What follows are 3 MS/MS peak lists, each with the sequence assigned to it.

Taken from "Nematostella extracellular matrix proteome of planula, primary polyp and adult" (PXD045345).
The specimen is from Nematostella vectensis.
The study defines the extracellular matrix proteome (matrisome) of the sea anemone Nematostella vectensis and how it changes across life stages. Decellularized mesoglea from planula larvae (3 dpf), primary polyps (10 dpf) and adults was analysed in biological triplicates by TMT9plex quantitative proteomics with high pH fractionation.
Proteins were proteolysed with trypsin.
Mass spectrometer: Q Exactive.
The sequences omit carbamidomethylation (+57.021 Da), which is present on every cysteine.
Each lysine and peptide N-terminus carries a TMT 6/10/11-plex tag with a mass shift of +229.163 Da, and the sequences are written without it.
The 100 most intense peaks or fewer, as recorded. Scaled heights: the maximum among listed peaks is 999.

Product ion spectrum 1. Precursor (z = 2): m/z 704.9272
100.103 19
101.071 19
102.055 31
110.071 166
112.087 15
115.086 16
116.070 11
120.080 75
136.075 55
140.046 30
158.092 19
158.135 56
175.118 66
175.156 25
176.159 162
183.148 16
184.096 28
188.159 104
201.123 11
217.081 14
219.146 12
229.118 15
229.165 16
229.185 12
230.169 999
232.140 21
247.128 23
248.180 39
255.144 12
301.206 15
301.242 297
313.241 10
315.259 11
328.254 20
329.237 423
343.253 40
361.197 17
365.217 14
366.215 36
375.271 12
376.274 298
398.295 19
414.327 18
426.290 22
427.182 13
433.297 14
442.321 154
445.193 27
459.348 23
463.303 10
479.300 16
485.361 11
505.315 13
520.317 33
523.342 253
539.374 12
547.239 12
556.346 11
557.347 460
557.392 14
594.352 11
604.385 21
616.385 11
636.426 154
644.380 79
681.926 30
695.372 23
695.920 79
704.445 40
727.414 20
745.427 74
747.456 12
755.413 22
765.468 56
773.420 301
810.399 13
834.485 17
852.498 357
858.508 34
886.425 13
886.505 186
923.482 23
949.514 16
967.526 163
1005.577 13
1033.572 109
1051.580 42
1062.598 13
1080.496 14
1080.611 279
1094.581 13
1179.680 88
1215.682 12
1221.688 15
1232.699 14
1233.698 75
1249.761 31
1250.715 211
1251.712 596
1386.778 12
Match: VLDSEIFK - 99%
Share of listed intensity explained: 66%
Peak identities:
  102.055 Imm-E
  120.080 Imm-F
  201.123 int. LD-CO
  217.081 int. SE
  229.118 int. LD
  230.169 intact tag
  301.242 a1
  329.237 b1
  376.274 y1
  414.327 a2
  442.321 b2
  445.193 int. LDSE
  523.342 y2
  557.347 b3
  616.385 a4
  636.426 y3
  644.380 b4
  695.920 precursor-H2O++
  745.427 a5
  747.456 y4-H2O
  755.413 b5-H2O
  765.468 y4
  773.420 b5
  834.485 y5-H2O
  852.498 y5
  858.508 a6
  886.505 b6
  949.514 y6-H2O
  967.526 y6
  1005.577 a7
  1033.572 b7
  1062.598 y7-H2O
  1080.611 y7

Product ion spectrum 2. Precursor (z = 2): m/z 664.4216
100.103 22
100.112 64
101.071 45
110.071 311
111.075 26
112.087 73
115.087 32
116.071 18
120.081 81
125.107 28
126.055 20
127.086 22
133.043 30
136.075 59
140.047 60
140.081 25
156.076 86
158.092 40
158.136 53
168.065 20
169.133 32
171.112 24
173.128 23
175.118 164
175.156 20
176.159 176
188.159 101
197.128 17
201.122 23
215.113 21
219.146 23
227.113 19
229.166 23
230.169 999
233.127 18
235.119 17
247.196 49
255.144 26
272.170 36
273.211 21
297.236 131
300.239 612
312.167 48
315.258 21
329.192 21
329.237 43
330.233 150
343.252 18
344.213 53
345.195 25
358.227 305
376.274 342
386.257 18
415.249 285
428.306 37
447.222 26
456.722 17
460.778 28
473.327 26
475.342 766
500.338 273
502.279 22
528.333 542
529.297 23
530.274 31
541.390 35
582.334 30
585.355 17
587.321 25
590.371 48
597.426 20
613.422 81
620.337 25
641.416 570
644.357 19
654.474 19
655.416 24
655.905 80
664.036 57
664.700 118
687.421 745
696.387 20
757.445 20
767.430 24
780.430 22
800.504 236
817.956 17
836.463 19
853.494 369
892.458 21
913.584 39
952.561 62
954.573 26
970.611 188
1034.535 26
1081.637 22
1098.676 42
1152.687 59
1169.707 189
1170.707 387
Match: QGILPDVK - 99%
Share of listed intensity explained: 59%
Peak identities:
  101.071 Imm-Q
  171.112 int. GI
  230.169 intact tag
  330.233 a1
  344.213 y4++
  358.227 b1
  376.274 y1
  415.249 b2
  475.342 y2
  500.338 a3
  528.333 b3
  590.371 y3
  613.422 a4
  641.416 b4
  655.416 precursor-H2O++
  655.905 precursor-NH3++
  687.421 y4
  800.504 y5
  836.463 b6-NH3
  853.494 b6
  913.584 y6
  952.561 b7
  970.611 y7

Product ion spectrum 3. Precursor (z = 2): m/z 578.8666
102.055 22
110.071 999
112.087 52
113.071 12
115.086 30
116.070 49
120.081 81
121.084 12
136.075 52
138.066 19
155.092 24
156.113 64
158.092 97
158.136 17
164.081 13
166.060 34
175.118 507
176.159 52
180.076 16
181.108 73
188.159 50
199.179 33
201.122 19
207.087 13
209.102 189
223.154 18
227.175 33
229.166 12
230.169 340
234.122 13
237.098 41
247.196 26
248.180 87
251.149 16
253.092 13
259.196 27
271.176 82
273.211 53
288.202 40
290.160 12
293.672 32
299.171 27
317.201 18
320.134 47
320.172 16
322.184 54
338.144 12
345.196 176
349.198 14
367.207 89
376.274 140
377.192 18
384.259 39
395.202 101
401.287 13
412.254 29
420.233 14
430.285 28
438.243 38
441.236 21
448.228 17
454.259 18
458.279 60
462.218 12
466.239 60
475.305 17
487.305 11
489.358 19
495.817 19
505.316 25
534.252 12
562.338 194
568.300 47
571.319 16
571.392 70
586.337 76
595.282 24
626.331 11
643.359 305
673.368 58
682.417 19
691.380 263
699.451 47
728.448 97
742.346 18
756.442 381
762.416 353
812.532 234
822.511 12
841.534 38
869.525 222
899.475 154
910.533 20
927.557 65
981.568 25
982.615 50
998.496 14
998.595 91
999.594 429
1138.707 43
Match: DLQGLILR - 99%
Share of listed intensity explained: 39%
Peak identities:
  112.087 Imm-R-NH3
  158.092 y1-NH3
  175.118 y1
  230.169 intact tag
  271.176 y2-NH3
  288.202 y2
  299.171 int. LQG
  317.201 a1
  345.196 b1
  384.259 y3-NH3
  401.287 y3
  412.254 int. LQGL
  430.285 a2
  458.279 b2
  571.392 y5
  586.337 b3
  626.331 b4-NH3
  643.359 b4
  682.417 y6-NH3
  699.451 y6
  728.448 a5
  756.442 b5
  812.532 y7
  841.534 a6
  869.525 b6
  982.615 b7